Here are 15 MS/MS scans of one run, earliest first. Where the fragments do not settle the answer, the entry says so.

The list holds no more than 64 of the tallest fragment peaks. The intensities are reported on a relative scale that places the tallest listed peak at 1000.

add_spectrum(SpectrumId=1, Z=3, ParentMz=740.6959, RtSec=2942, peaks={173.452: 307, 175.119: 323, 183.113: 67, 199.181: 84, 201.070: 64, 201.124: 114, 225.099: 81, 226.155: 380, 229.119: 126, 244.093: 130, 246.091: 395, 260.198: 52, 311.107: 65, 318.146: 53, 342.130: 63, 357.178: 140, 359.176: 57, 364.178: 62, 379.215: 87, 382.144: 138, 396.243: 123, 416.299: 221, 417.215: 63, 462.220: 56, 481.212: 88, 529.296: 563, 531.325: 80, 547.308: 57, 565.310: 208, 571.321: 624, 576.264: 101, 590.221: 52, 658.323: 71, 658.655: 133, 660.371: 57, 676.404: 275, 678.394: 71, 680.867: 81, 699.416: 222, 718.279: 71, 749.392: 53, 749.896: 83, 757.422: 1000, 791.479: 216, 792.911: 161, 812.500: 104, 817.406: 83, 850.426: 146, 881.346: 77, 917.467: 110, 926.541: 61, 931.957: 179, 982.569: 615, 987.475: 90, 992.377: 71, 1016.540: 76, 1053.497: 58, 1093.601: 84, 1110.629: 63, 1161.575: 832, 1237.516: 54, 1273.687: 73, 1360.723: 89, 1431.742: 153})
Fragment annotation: 175.119: y1 +R, 416.299: y3 +IK, 531.325: y4 +D, 660.371: y5 +E, 757.422: y6 +P, 379.215: y6²⁺, 982.569: y8 +PK, 1110.629: y9 +Q, 1273.687: y10 +Y, 1360.723: y11 +S, 680.867: y11²⁺, 749.392: y12²⁺ +H, 792.911: y13²⁺ +S, 850.426: y14²⁺ +D, 931.957: y15²⁺ +Y, 1053.497: y17²⁺ +DQ, 229.119: b2 +LD, 357.178: b3 +Q, 1237.516: b10, 1093.601: y9-NH3, 547.308: y9-NH3²⁺, 987.475: y16-NH3²⁺, 201.124: a2, 342.130: internal PED, 749.896: y12²⁺ iso1
First choice: LDQYDSHSYQPKPEDIKR as its M+1 isotope
How sure: 99%
Mods: none
Monoisotopic mass: 2218.0655 Da
Protein match: ABC transporter, substrate-binding protein (HMPREF0397_1686, D5REQ1)
Stretches of unproven order: P11-K12, I16-K17

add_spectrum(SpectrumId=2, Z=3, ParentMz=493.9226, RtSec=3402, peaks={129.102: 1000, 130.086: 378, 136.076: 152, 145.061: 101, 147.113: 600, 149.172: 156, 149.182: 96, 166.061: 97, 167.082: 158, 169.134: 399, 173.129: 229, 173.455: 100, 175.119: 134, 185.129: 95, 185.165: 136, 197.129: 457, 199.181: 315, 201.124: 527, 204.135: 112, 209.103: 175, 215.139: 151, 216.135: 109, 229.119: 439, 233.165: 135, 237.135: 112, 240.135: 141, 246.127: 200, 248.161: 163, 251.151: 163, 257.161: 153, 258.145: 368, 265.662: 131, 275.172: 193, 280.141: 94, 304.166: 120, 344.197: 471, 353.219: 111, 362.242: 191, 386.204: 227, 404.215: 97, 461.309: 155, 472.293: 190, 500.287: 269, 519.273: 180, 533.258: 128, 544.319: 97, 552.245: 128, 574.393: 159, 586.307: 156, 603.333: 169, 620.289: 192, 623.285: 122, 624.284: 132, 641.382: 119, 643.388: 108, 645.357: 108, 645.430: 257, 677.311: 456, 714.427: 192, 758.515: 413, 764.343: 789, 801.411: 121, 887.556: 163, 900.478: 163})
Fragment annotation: 147.113: y1 +K, 275.172: y2 +Q, 404.215: y3 +E, 533.258: y4 +E, 620.289: y5 +S, 677.311: y6 +G, 764.343: y7 +S, 603.333: b5, 129.102: y1-H2O, 130.086: y1-NH3, 257.161: y2-H2O, 258.145: y2-NH3, 386.204: y3-H2O, 586.307: b5-NH3, 344.197: internal PVF, 472.293: internal KPVF
First choice: MKPVFISGSEEQK
How sure: 99%
Mods: none
Monoisotopic mass: 1478.7439 Da
Protein match: Acyl-CoA dehydrogenase, C-terminal domain protein (acdA, D5REL3)
Stretches of unproven order: M1-F5

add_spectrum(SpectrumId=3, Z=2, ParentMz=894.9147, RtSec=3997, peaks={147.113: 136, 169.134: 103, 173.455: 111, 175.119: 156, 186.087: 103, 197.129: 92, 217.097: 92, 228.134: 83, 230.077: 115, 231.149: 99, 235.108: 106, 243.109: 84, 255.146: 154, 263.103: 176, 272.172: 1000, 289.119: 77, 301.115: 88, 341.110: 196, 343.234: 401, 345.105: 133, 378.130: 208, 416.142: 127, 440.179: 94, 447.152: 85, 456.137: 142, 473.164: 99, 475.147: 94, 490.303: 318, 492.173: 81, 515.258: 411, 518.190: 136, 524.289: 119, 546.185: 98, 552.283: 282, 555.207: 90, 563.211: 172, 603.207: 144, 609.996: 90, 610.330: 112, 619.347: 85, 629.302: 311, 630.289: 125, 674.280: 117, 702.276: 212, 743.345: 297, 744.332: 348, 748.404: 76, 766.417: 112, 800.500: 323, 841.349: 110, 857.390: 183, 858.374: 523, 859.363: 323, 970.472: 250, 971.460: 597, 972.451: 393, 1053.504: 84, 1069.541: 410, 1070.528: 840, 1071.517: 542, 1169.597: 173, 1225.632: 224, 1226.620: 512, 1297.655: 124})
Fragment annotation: 175.119: y1 +R, 272.172: y2 +P, 515.258: y4 +NE, 630.289: y5 +N[+0.9840], 744.332: y6 +N, 858.374: y7 +N, 971.460: y8 +I, 1070.528: y9 +V, 1169.597: y10 +V, 1226.620: y11 +G, 1297.655: y12 +A, 263.103: b2 +FD, 378.130: b3 +D, 492.173: b4 +N, 563.211: b5 +A, 255.146: y2-NH3, 841.349: y7-NH3, 1053.504: y9-NH3, 475.147: b4-NH3, 546.185: b5-NH3, 603.207: b6-NH3, 702.276: b7-NH3, 235.108: a2, 186.087: internal NA, 228.134: internal IN, 230.077: internal DN, 243.109: internal NAG, 301.115: internal DNA, 345.105: internal DDN, 416.142: internal DDNA, 473.164: internal NN[+0.9840]NE
First choice: FDDNAGVVINNN[+0.9840]NEPR
How sure: 60%
Also possible: FDDNAGVVIN[+0.9840]NNNEPR, probability 20%; FDDNAGVVINN[+0.9840]NNEPR, probability 15%
Protein match: Large ribosomal subunit protein uL14 (rplN, Q8RIG5)

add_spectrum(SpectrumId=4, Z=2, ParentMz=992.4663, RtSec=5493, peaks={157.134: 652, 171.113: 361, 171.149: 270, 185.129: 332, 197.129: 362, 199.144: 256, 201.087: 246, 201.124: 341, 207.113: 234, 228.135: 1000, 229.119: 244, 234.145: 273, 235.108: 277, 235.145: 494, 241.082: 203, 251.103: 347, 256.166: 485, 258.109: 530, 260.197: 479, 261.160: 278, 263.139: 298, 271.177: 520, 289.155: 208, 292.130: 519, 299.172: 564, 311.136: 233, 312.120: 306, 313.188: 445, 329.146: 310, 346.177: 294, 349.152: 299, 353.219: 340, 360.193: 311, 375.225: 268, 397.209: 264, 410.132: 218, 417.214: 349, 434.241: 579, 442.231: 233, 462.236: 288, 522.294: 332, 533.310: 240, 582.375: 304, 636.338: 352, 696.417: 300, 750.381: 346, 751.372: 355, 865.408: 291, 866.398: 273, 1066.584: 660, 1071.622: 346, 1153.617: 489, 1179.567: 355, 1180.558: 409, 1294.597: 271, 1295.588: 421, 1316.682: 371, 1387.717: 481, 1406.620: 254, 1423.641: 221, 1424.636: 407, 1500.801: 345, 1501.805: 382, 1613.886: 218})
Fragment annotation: 260.197: y2 +IK, 375.225: y3 +D, 522.294: y4 +F, 636.338: y5 +N, 750.381: y6 +N, 865.408: y7 +D, 1179.567: y11, 1294.597: y12 +N[+0.9840], 1423.641: y13 +E, 171.113: b2 +GL, 228.135: b3 +G, 299.172: b4 +A, 462.236: b5 +Y, 1406.620: y13-NH3, 271.177: a4, 434.241: a5, 292.130: internal GAY
First choice: GLGAYVEN[+0.9840]GGSIDNNFDIK
How sure: 85%
Also possible: GLGAYVENGGSIDN[+0.9840]NFDIK, probability 10%
Mods: deamidation on N8
Monoisotopic mass: 1982.9222 Da
Protein match: Outer membrane autotransporter barrel domain protein (HMPREF0397_1639, D5REK4)
Stretches of unproven order: G1-L2, G9-I12, I18-K19

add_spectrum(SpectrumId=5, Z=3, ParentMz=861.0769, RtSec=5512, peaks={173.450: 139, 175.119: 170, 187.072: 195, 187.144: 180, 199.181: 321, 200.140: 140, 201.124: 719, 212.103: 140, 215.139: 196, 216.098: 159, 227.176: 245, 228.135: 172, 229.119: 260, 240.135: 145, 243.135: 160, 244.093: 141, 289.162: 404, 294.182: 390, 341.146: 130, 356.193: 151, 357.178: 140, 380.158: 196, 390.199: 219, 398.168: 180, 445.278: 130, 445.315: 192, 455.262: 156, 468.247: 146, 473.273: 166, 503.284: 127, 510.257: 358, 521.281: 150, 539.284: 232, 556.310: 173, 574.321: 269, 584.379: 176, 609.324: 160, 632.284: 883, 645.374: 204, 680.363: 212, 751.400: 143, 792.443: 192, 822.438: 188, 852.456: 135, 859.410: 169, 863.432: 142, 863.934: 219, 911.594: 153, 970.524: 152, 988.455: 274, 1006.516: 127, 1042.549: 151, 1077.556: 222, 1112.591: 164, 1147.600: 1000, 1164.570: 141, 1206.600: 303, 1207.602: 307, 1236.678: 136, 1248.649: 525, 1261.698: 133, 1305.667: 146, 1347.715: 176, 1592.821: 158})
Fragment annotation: 445.315: y4, 1006.516: y8, 1077.556: y9 +A, 539.284: y9²⁺, 1206.600: y10 +E, 1305.667: y11 +V, 187.072: b2 +EG, 341.146: b4-H2O, 398.168: b5-H2O, 1207.602: y10 iso1
First choice: EGATGALC[+57.0215]GTLDEVEAC[+57.0215]C[+57.0215]QIGIKK as its M+1 isotope
How sure: 90%
Mods: carbamidomethylation on C8, carbamidomethylation on C17 and carbamidomethylation on C18
Monoisotopic mass: 2579.2030 Da
Protein match: Alanine racemase domain protein (HMPREF0397_0197, D5RAG2)
Stretches of unproven order: E1-G2, A3-E13, C17-I20, G21-K24

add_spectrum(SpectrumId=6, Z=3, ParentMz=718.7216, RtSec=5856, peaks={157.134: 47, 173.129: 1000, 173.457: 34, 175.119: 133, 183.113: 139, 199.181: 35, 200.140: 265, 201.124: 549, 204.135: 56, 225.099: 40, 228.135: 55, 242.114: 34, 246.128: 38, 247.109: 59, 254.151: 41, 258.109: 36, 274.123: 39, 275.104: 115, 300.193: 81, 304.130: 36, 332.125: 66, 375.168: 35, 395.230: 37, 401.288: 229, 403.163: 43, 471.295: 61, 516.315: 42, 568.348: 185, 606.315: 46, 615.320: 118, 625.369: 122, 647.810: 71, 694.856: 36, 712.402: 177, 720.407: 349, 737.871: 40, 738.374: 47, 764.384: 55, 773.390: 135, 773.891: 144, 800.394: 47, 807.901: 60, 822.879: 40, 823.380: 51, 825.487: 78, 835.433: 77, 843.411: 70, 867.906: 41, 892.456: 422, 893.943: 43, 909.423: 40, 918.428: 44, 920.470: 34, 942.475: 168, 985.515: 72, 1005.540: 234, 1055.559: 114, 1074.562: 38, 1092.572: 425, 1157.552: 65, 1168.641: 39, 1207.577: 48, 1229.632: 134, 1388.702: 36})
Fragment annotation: 204.135: y2 +GK, 471.295: y5 +PGI, 568.348: y6 +P, 625.369: y7 +G, 712.402: y8 +S, 825.487: y9 +L, 985.515: y10 +C[+57.0215], 843.411: b8, 942.475: b9 +V, 1055.559: b10 +I, 1168.641: b11 +L, 300.193: y3-NH3
First choice: KLNPSMN[+0.9840]GVILC[+57.0215]LSGPPGIGK as its M+1 isotope
How sure: 70%
Also possible: KLN[+0.9840]PSMNGVILC[+57.0215]LSGPPGIGK as its M+1 isotope, probability 10%
Protein match: Lon protease (lon, Q8RHK0)

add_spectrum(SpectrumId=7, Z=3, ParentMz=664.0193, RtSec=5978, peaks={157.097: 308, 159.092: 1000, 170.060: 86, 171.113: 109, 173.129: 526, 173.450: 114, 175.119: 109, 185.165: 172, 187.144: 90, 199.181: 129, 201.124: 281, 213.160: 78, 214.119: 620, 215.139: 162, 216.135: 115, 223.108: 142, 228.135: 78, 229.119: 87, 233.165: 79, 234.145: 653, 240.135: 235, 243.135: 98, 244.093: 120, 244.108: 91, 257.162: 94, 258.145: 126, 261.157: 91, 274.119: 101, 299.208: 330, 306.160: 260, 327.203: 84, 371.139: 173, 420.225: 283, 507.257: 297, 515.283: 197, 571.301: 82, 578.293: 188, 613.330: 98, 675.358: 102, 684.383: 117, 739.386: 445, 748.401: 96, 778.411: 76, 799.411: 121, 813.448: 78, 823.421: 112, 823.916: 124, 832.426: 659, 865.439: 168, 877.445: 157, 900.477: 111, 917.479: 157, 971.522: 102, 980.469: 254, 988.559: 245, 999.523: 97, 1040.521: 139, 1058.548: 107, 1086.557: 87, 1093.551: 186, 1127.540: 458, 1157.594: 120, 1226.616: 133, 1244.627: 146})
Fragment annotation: 234.145: y2 +SK, 420.225: y3 +W, 507.257: y4 +S, 578.293: y5 +A, 778.411: y7 +SL, 865.439: y8 +S, 980.469: y9 +D, 1093.551: y10 +I, 675.358: y12²⁺ +NK[+14.0157], 739.386: y14²⁺ +GA, 832.426: y15²⁺ +W, 917.479: y17²⁺ +GI, 157.097: b2 +GV, 214.119: b3 +G, 327.203: b4 +I, 216.135: y2-H2O, 823.421: y15-H2O²⁺, 823.916: y15-NH3²⁺, 299.208: a4, 171.113: internal GI, 173.129: internal SL-CO, 201.124: internal SL, 229.119: internal ID, 244.108: internal WG, 257.162: internal NK[+14.0157], 274.119: internal SW, 159.092: immonium W
First choice: GVGIWGANK[+14.0157]IDSSLASWSK
How sure: 85%
Mods: methylation on K9
Monoisotopic mass: 1989.0320 Da
Protein match: Autotransporter domain-containing protein (HMPREF0397_1624, D5REI9)
Stretches of unproven order: G1-V2, G6-A7, N8-K9, S13-L14, S18-K19

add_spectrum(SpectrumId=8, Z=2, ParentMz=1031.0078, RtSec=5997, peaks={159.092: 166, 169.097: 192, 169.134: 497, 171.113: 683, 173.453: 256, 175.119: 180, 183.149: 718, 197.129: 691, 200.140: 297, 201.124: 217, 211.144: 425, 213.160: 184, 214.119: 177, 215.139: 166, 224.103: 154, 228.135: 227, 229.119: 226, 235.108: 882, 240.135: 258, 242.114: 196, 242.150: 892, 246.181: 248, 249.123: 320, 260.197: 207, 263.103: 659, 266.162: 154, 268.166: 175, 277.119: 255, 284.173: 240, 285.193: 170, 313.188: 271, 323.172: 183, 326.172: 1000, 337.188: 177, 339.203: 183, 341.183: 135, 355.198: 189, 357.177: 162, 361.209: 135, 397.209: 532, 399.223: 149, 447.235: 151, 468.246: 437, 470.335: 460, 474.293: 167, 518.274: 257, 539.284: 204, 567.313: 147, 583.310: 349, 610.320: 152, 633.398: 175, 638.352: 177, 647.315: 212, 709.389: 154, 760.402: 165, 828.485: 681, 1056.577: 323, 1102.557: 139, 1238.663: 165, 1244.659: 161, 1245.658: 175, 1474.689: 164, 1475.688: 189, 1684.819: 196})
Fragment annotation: 284.173: y2 +HK, 447.235: y3 +Y, 518.274: y4 +A, 647.315: y5 +E, 760.402: y6 +L, 1102.557: y9 +DNL, 1474.689: y12 +DEQ, 1684.819: y14 +PI, 263.103: b2 +DF, 266.162: y2-H2O, 235.108: a2, 1475.688: y12 iso1
First choice: DFIPIDEQDNLLEAYHK as its M+1 isotope
How sure: 98%
Mods: none
Monoisotopic mass: 2058.9898 Da
Protein match: Proline iminopeptidase (pip, D5RBI7)
Stretches of unproven order: D1-F2, P4-I5, D6-Q8, D9-L11, H16-K17

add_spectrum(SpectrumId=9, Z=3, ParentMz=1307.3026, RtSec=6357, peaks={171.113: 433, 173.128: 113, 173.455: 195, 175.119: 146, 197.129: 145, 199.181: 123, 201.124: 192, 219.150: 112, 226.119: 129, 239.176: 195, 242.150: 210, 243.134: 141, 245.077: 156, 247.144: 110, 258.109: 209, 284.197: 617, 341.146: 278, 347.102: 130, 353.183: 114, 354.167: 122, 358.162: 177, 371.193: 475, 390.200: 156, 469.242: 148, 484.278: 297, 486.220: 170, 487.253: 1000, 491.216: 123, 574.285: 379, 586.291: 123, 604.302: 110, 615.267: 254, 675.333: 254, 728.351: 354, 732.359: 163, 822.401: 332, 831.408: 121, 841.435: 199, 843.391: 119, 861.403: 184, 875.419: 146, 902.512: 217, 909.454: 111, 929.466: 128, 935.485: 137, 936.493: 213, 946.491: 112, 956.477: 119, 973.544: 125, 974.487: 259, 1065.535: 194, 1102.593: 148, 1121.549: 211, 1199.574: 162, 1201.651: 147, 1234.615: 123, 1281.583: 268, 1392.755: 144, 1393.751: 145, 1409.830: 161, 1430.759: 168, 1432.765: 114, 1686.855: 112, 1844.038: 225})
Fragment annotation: 390.200: y4, 487.253: y5 +P, 574.285: y6 +S, 675.333: y7 +T, 822.401: y8 +F, 935.485: y9 +I, 1121.549: y11 +GE, 1281.583: y12 +C[+57.0215], 171.113: b2 +VA, 284.197: b3 +L, 936.493: b11, 1065.535: b12 +E, 831.408: b18²⁺, 909.454: b20²⁺ +VG, 469.242: y5-H2O, 226.119: internal PGA, 242.150: internal AAV, 258.109: internal DAA, 341.146: internal PGAD, 347.102: internal C[+57.0215]GE, 371.193: internal LDAA
First choice: VALISGGGSGHEPAHAGYVGYGMLDAAVC[+57.0215]GEIFTSPGADK as its M+1 isotope
How sure: 90%
Mods: carbamidomethylation on C29
Monoisotopic mass: 3917.8353 Da
Protein match: phosphoenolpyruvate--glycerone phosphotransferase (dhaK, D5RCT7)
Stretches of unproven order: V1-A2, I4-H11, P13-Y18, V19-G20, Y21-V28, G30-E31, G37-K40

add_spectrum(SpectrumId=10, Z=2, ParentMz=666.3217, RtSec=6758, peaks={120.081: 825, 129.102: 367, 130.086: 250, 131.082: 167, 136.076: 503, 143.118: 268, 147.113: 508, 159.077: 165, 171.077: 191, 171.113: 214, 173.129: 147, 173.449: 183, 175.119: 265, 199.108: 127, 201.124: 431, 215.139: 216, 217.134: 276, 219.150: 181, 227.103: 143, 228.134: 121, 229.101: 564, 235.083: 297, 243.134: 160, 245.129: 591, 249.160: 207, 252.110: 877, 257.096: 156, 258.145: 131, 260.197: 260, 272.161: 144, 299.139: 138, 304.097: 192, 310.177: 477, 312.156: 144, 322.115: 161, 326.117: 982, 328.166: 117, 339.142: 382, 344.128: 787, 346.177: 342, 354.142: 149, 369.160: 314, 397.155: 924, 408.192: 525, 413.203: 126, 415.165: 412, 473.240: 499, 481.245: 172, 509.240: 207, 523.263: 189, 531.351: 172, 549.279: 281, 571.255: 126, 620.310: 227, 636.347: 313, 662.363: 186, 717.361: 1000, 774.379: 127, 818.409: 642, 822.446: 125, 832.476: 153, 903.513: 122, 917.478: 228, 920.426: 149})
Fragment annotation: 147.113: y1 +K, 310.177: y2 +Y, 473.240: y3 +Y, 620.310: y4 +F, 717.361: y5 +P, 818.409: y6 +T, 917.478: y7 +V, 257.096: b2 +C[+39.9949]L, 344.128: b3 +S, 415.165: b4 +A, 129.102: y1-H2O, 130.086: y1-NH3, 326.117: b3-H2O, 397.155: b4-H2O, 229.101: a2, 131.082: internal SA-CO, 143.118: internal AV-CO, 159.077: internal SA, 171.113: internal AV, 173.129: internal LS-CO, 199.108: internal TP, 201.124: internal LS, 217.134: internal PF-CO, 245.129: internal PF, 258.145: internal SAV, 272.161: internal LSA, 328.166: internal TPF-H2O, 346.177: internal TPF, 408.192: internal PFY, 509.240: internal TPFY, 571.255: internal PFYY, 120.081: immonium F, 136.076: immonium Y
First choice: C[+39.9949]LSAVTPFYYK
How sure: 75%

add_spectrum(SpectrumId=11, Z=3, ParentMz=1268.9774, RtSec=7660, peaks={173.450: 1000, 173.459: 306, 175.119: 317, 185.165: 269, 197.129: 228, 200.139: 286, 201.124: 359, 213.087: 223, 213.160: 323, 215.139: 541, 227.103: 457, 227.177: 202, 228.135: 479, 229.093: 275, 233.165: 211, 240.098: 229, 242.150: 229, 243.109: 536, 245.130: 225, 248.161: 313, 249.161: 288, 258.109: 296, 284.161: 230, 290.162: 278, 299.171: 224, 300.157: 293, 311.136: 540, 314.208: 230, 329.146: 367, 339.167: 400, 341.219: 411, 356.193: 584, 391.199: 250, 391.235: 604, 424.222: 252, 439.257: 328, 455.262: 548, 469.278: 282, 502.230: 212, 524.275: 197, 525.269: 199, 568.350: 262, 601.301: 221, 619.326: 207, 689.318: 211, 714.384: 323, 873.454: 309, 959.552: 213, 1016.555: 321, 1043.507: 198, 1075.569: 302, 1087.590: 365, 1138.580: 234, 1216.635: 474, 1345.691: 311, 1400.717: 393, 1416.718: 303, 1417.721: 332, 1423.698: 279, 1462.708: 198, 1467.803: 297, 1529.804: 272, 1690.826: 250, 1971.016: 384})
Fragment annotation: 248.161: y2 +TK, 1216.635: y10, 1462.708: y12 +MD, 1690.826: y14 +ID, 1423.698: y25²⁺, 213.160: b2 +VI, 341.219: b3 +Q, 455.262: b4 +N, 568.350: b5 +I, 1016.555: b9, 1043.507: y9-NH3, 714.384: b6-NH3, 185.165: a2, 314.208: internal SII, 356.193: internal IQN, 391.199: internal NIY, 469.278: internal IQNI
First choice: VIQNIYIN[+0.9840]GSNIQDSIILDIDMDRPNIMEVETK
How sure: 55%
Also possible: VIQNIYINGSNIQDSIILDIDMDRPNIMEVETK as its M+1 isotope, probability 30%
Protein match: Chemotaxis protein (HMPREF0397_0413, D5RB28)

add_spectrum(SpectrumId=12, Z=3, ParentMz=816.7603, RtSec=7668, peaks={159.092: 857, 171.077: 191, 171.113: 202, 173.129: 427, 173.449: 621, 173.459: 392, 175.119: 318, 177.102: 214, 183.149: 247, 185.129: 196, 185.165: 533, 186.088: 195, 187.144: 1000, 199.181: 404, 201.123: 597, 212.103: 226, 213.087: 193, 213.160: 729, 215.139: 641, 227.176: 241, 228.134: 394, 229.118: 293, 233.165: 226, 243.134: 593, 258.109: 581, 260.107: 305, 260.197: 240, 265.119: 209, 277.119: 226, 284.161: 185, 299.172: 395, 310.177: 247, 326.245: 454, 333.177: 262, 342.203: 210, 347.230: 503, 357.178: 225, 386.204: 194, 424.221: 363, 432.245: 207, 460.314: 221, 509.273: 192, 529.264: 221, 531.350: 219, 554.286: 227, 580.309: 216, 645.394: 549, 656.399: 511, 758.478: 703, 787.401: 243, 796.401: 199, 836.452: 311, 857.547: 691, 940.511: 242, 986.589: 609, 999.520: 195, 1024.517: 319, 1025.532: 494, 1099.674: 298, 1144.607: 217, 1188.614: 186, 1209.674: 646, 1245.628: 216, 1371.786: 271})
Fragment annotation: 260.197: y2 +LK, 347.230: y3 +S, 460.314: y4 +L, 531.350: y5 +A, 645.394: y6 +N, 758.478: y7 +I, 857.547: y8 +V, 986.589: y9 +E, 1099.674: y10 +L, 1371.786: y13 +GTN, 258.109: b3 +GAE, 228.134: internal VGA, 299.172: internal INA, 342.203: internal LEV, 357.178: internal NLE, 386.204: internal GTNL
First choice: GAEYSNGVGAAVGTNLEVINALSLK as its M+1 isotope
How sure: 90%
Mods: none
Monoisotopic mass: 2446.2704 Da
Stretches of unproven order: G1-E3, Y4-V12, G13-N15, L24-K25

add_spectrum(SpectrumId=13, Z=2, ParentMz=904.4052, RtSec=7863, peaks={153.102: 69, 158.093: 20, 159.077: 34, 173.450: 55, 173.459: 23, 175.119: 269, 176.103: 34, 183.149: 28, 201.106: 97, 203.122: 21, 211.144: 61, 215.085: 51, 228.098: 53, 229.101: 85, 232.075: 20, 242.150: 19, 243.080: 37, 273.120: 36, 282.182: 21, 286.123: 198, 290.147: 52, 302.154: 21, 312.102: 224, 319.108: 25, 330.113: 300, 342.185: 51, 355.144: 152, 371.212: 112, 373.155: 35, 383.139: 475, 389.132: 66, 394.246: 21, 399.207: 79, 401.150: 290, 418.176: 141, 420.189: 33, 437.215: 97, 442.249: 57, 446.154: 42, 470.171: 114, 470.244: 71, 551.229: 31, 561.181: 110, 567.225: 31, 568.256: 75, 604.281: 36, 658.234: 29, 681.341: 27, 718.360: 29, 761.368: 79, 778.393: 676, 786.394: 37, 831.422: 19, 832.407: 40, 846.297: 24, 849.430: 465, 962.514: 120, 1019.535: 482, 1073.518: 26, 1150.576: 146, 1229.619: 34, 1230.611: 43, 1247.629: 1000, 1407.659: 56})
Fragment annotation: 175.119: y1 +R, 290.147: y2 +D, 437.215: y3 +F, 568.256: y4 +M, 681.341: y5 +L, 778.393: y6 +P, 849.430: y7 +A, 962.514: y8 +L, 1019.535: y9 +G, 1150.576: y10 +M, 1247.629: y11 +P, 1407.659: y12 +C[+57.0215], 243.080: b2 +C[+39.9949]V, 330.113: b3 +S, 401.150: b4 +A, 561.181: b5 +C[+57.0215], 658.234: b6 +P, 846.297: b8 +MG, 158.093: y1-NH3, 273.120: y2-NH3, 420.189: y3-NH3, 551.229: y4-NH3, 761.368: y6-NH3, 831.422: y7-H2O, 832.407: y7-NH3, 1229.619: y11-H2O, 1230.611: y11-NH3, 312.102: b3-H2O, 383.139: b4-H2O, 215.085: a2, 373.155: a4, 159.077: internal SA, 183.149: internal PL-CO, 201.106: internal PM-CO, 211.144: internal PL, 229.101: internal PM, 232.075: internal AC[+57.0215], 242.150: internal GLA, 282.182: internal LAP, 286.123: internal PMG, 302.154: internal MGL, 319.108: internal SAC[+57.0215], 342.185: internal PLM, 389.132: internal C[+57.0215]PM, 399.207: internal PMGL, 418.176: internal VSAC[+57.0215], 446.154: internal C[+57.0215]PMG, 470.244: internal PMGLA, 604.281: internal PLMFD
First choice: C[+39.9949]VSAC[+57.0215]PMGLAPLMFDR
How sure: 75%

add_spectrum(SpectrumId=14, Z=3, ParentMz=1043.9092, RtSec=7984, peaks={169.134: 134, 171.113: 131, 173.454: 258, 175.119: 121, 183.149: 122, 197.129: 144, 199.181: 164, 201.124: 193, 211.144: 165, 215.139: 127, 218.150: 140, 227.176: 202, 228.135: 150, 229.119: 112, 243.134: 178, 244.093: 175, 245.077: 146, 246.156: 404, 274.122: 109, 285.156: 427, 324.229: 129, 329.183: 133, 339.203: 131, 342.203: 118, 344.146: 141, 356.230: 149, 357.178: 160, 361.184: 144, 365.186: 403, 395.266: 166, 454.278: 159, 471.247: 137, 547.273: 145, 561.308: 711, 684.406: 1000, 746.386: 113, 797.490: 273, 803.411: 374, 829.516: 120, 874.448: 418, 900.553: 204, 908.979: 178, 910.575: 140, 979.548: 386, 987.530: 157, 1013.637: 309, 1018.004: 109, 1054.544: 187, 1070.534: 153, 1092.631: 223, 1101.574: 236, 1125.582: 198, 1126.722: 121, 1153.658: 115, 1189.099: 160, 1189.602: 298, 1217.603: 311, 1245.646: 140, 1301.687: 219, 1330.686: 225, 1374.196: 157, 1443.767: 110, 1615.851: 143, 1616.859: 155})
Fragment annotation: 175.119: y1 +R, 246.156: y2 +A, 361.184: y3 +D, 684.406: y6 +PLI, 797.490: y7 +I, 910.575: y8 +I, 1153.658: y10 +NE, 211.144: b2 +PL, 324.229: b3 +I, 395.266: b4 +A, 979.548: b9, 1092.631: b10 +I, 183.149: a2, 329.183: internal IASG, 342.203: internal LDI, 357.178: internal INE, 471.247: internal ELDI
First choice: PLIAINELDILEAIASGNENEIIPLIDAR
How sure: 90%
Mods: none
Monoisotopic mass: 3128.6969 Da
Protein match: Universal bacterial protein YeaZ (yeaZ, D5REG8)
Stretches of unproven order: P1-L2, I5-D9, L11-E19, N20-E21, P24-I26

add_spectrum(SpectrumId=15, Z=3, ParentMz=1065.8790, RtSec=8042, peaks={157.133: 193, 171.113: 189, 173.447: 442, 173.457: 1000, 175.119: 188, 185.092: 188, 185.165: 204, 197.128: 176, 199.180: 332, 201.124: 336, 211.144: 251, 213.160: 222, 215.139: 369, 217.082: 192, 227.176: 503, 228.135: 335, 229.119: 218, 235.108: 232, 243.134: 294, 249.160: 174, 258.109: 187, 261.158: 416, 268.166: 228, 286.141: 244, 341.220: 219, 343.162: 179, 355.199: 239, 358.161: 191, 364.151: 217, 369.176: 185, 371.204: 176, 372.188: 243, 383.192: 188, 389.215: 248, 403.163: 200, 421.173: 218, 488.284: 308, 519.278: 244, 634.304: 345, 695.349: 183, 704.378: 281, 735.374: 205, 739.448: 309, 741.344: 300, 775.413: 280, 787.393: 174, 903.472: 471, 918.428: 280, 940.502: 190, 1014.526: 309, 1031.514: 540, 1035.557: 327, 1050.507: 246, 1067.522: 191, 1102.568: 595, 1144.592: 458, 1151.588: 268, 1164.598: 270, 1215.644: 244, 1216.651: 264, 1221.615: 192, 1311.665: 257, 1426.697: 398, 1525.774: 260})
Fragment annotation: 261.158: y2 +NK, 389.215: y3 +Q, 488.284: y4 +V, 704.378: y6 +CI, 775.413: y7 +A, 903.472: y9 +GA, 1102.568: y11 +AQ, 1215.644: y12 +I, 201.124: b2 +IS, 787.393: b7, 918.428: b8 +M, 1031.514: b9 +I, 1144.592: b10 +I, 371.204: y3-H2O, 372.188: y3-NH3, 341.220: internal IVQ, 1216.651: y12 iso1
First choice: ISKEDVDMIILATTTADYIAQGAACIVQNK
How sure: 90%
Mods: none
Monoisotopic mass: 3194.6203 Da
Protein match: Beta-ketoacyl-[acyl-carrier-protein] synthase III (fabH, Q8RGX7)
Stretches of unproven order: I1-S2, K3-D7, L11-Y18, A20-Q21, G22-A23, C25-I26, N29-K30

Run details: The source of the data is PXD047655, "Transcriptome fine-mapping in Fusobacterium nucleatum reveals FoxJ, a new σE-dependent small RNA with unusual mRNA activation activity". The material is from Fusobacterium nucleatum subsp. nucleatum ATCC 23726. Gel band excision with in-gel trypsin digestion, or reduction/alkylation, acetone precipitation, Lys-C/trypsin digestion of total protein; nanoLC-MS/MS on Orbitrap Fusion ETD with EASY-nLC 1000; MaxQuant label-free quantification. Recorded for this sample: strain: ATCC 23726; material: cells; genome: NZ_CP028109.1. enzyme=trypsin. Acquired on Orbitrap Fusion with HCD.